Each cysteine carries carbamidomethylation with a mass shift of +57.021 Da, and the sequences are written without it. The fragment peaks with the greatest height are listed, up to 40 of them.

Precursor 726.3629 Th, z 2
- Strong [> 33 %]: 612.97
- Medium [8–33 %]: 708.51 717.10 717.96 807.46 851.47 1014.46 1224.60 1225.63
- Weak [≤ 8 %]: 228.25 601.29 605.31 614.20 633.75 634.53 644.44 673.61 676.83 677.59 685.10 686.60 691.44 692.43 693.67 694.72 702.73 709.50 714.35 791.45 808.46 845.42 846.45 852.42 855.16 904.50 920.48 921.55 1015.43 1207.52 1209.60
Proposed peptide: VQPIYGGSNEIM[Oxidation]K
Assignment confidence: probable
PTMs: oxidation on M12 | Chemical formula: C63H102N16O21S | Calculated monoisotopic mass: 1450.7126 Da | Intensity explained: 62% | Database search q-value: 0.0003
Ion assignments: 228.25 -> b2 | 601.29 -> b5 | 612.97 -> y11^2 | 676.83 -> y12^2 | 717.10 -> p-H2O^2 | 851.47 -> y8 | 852.42 -> y8 iso1 | 1014.46 -> y9 | 1015.43 -> y9 iso1 | 1207.52 -> y11-NH3 | 1224.60 -> y11 | 1225.63 -> y11 iso1

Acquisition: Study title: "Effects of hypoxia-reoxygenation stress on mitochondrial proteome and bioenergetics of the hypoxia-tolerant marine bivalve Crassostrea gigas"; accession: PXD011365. Organism: Magallana gigas. Sample details: material: gill mitochondria; extract: phosphoprotein-enriched mitochondrial proteins. The proteins underwent trypsin digestion. Fragment masses are of low resolution, good to about 0.5 m/z.